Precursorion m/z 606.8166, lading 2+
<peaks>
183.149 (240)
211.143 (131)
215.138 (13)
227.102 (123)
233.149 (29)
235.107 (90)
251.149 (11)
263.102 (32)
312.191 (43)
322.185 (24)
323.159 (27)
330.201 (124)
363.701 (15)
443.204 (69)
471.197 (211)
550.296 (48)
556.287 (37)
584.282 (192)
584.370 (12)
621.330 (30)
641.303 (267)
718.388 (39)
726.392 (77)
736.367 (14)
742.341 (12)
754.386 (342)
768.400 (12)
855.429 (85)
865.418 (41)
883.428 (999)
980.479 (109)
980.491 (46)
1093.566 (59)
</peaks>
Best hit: M[Oxidation]TVNGAPVPPLT
Probability correct: 0.85
Also possible: none found
PTMs: oxidation on M1
Elemental formula: C53H89N13O17S
Calculated monoisotopic mass: 1211.6220 Da
Precursor error: -2.8 ppm
Intensity explained: 38%
Bonds covered: 3 of 11
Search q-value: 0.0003
From protein: Polycomb group RING finger protein 2 (PCGF2, P35227)
Measured neutral mass: 1211.619 Da
Stretches of unproven order: M1-P9
Peak assignments:
- y2, 233.149
- y3, 330.201
- b9, 883.428
- b10, 980.491
- b11, 1093.566
- y2-H2O, 215.138
- y3-H2O, 312.191
- b9-H2O, 865.418

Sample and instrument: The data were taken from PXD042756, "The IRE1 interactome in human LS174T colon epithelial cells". Sample: Homo sapiens. Experimental condition: strain: LS174T; material: colon epithelial cell line. Digest: trypsin. Instrument for these spectra: Q Exactive. Where isotope peaks gave a fragment's charge, it was converted to its singly charged m/z.